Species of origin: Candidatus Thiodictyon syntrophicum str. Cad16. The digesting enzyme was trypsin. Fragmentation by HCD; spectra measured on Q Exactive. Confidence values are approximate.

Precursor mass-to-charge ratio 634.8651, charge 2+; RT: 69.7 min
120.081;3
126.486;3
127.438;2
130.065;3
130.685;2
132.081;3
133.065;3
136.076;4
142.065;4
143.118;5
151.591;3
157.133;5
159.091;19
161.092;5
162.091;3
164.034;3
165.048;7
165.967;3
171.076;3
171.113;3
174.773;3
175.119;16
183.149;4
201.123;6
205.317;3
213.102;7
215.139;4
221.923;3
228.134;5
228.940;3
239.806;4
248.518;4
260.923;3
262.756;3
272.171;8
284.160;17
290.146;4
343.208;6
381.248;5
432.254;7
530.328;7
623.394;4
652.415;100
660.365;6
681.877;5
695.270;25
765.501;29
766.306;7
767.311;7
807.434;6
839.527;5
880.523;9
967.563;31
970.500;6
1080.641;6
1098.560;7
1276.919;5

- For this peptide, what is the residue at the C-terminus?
  R = arginine.

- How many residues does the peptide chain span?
  Residues: 12.

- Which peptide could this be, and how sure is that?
  - TSLSDIPVLAPR: 0.99

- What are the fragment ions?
  161.092 a2 | 171.076 b2-H2O | 175.119 y1 | 201.123 int(SL) | 272.171 y2 | 284.160 b3-H2O | 343.208 y3 | 381.248 int(PVLA) | 432.254 y8-NH3++ | 652.415 y6 | 765.501 y7 | 880.523 y8 | 967.563 y9 | 1080.641 y10

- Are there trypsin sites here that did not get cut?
  None were missed.

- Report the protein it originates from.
  HupH hydrogenase expression protein C-terminal domain-containing protein (THSYN_11595, A0A2K8U7I0), residues 2 to 13.